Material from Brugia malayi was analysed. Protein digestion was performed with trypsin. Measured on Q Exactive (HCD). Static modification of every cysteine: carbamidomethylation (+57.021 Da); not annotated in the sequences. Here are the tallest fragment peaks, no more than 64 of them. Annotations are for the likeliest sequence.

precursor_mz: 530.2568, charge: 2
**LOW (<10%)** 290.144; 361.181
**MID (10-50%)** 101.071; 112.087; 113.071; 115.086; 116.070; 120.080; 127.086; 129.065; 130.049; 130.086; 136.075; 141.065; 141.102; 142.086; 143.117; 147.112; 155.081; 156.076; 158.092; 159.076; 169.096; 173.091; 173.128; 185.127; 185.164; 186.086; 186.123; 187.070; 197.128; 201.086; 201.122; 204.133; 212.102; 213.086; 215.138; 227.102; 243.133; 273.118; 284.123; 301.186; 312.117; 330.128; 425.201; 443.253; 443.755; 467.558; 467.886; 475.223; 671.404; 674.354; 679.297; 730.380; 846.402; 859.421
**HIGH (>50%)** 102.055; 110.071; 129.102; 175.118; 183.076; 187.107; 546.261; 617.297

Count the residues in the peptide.
Length: 10 residues.

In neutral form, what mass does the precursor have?
From (m/z − 1.00728) × 2 we get 1058.499 Da.

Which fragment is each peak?
a(1) at 102.055, imm. R-NH3 at 112.087, y(1)-NH3 at 158.092, int(AD-CO) at 159.076, a(2) at 173.091, y(1) at 175.118, b(2)-H2O at 183.076, int(LA) at 185.127, int(AN) at 186.086, int(AD) at 187.070, b(2) at 201.086, int(EL-CO) at 215.138, int(EL) at 243.133, y(2)-NH3 at 273.118, y(2) at 290.144, b(3)-H2O at 312.117, b(3) at 330.128, y(3) at 361.181, b(4)-H2O at 425.201, y(4) at 475.223, y(5) at 546.261, y(6) at 617.297, y(7) at 730.380, y(8) at 859.421

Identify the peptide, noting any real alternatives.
{"EAELAANADR": 0.99}